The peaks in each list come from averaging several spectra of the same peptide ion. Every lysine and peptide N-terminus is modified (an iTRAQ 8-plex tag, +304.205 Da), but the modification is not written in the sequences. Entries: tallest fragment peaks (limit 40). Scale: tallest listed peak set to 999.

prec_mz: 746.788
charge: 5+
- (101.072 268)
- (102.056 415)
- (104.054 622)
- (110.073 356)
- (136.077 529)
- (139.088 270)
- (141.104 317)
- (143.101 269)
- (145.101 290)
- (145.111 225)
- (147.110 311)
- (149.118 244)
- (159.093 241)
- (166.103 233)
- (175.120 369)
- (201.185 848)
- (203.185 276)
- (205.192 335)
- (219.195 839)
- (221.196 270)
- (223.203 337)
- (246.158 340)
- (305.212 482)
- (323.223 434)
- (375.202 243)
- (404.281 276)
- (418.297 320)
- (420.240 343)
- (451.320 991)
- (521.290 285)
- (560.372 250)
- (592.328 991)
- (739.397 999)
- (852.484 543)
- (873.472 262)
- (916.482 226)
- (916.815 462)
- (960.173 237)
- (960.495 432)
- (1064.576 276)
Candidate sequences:
- DTAFLMEQLELREELDEIEQAKDEAR (90%)
Theoretical neutral mass: 3728.9028 Da | Explained intensity: 46%
Peak identities:
mz,ion
101.072,immonium Q
102.056,immonium E
104.054,immonium M
175.120,y1
246.158,y2
305.212,intact tag
375.202,y3
420.240,b1
521.290,b2
592.328,b3
739.397,b4
852.484,b5
873.472,y19+++
916.482,y20+++
916.815,y20+++ isotope
960.173,y21+++
960.495,y21+++ isotope

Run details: Sample species: Escherichia coli. Fragmentation = HCD.